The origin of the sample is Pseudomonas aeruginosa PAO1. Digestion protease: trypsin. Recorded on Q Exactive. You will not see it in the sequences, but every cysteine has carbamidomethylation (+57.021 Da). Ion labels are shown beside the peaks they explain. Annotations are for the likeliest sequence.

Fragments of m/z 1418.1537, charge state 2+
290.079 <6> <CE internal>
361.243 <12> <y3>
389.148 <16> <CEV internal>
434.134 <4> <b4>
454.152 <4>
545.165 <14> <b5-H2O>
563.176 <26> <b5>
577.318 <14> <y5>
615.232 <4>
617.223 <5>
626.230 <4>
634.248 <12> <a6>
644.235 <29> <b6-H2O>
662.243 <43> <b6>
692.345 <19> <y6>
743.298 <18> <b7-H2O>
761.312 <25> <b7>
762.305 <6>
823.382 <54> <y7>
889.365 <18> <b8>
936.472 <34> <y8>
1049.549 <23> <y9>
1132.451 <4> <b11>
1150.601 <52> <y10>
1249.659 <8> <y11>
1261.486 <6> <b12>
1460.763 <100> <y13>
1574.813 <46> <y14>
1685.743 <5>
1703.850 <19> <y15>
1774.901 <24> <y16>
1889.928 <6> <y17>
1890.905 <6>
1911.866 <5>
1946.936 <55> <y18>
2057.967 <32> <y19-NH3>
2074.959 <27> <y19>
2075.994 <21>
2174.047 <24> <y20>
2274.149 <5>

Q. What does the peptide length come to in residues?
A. Number of residues: 26.

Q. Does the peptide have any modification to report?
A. No, there is none to report.

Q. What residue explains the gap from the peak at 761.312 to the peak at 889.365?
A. The residue matching the gap of 128.053 is glutamine (Q), residue mass 128.059.

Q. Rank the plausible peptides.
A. DGTCEVVQGDAENPNVTLIMDSETLK (prob. 99%)